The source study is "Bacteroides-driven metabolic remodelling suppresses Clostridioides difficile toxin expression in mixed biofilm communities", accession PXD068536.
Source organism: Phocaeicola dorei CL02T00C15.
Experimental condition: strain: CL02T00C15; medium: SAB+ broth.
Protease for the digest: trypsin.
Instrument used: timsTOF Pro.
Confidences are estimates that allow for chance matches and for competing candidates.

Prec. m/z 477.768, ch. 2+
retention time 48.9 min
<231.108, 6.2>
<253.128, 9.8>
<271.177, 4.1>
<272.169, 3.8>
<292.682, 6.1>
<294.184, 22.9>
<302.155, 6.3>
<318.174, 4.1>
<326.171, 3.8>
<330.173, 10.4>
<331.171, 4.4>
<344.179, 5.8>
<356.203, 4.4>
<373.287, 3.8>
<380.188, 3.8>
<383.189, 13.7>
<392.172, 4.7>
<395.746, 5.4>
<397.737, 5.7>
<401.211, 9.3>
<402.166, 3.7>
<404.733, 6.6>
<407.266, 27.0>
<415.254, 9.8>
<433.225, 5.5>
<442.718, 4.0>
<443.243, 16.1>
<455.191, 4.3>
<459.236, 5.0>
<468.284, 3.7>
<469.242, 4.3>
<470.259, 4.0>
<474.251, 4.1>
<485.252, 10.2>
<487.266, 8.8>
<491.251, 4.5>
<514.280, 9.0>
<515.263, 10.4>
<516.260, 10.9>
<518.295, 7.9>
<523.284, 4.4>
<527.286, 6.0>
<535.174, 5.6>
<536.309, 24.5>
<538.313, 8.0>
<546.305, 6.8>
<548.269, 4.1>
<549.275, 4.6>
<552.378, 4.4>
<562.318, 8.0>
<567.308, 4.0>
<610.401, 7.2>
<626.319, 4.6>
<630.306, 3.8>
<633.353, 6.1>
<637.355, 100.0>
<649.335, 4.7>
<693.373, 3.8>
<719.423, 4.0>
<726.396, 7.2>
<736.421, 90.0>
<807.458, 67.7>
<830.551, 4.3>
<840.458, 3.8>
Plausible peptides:
- FAVTELFK [99%]
Explained intensity: 54%
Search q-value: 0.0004
Precursor neutral mass: 953.521 Da
Order not fixed by the main ion series: F7-K8
Annotation: 294.18 y2, 326.17 TEL-H2O internal, 344.18 TEL internal, 401.21 b4-H2O, 407.27 y3, 491.25 TELF internal, 518.30 y4-H2O, 536.31 y4, 548.27 b5, 637.36 y5, 736.42 y6, 807.46 y7